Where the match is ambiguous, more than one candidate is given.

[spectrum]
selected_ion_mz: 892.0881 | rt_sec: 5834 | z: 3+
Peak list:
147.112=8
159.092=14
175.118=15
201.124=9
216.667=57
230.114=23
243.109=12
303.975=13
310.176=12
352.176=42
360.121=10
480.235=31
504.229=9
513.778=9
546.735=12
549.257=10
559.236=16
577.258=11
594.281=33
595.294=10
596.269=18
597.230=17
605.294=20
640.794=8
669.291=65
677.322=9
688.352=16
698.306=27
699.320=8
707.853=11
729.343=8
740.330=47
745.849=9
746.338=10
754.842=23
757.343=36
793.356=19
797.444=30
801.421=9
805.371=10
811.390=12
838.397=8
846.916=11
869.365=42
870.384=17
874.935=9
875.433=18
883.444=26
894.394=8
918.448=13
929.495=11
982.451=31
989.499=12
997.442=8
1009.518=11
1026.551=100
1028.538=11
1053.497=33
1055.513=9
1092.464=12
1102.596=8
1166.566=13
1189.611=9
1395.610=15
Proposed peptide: EHSNEPVTESVADLLALEAPM(ox)DYK
Estimated confidence: 99%
Modifications: oxidation on M21; Formula: C115H180N28O43S; Calculated monoisotopic mass: 2673.2480 Da; Error: -2.1 ppm; Share of listed intensity explained: 43%; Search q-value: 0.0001; Protein's organism: Danio rerio; Precursor neutral mass: 2673.242 Da
Annotated peaks: y_1+ (147.112), y_2+ (310.176), y_5+ (669.291), y_6+ (740.330), y_7+ (869.365), y_8+ (982.451), y_9+ (1053.497), y_10+ (1166.566), b_5+ (597.230), b_7+ (793.356), b_8+ (894.394), b_12++ (640.794), b_13+ (1395.610), b_13++ (698.306), b_14++ (754.842), b_15++ (811.390), b_16++ (846.916), y_5-CH4SO+ (605.294), y_7-CH4SO+ (805.371), y_9-CH4SO+ (989.499), b_10-H2O+ (1092.464), b_10-H2O++ (546.735), b_11-H2O++ (596.269), b_14-H2O++ (745.849), b_14-NH3++ (746.338), b_16-NH3++ (838.397), int PM(ox)D (360.121)

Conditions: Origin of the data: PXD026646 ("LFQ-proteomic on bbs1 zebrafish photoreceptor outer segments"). Organism(s): Danio rerio. Sample details: material: photoreceptor outer segments (retina); genotype: bbs1 knockout; time: adult, 5 months; extract: sucrose gradient enriched outer segments. The proteins were cleaved with trypsin. The fragmentation method was HCD, and the measurements were made on Q Exactive HF.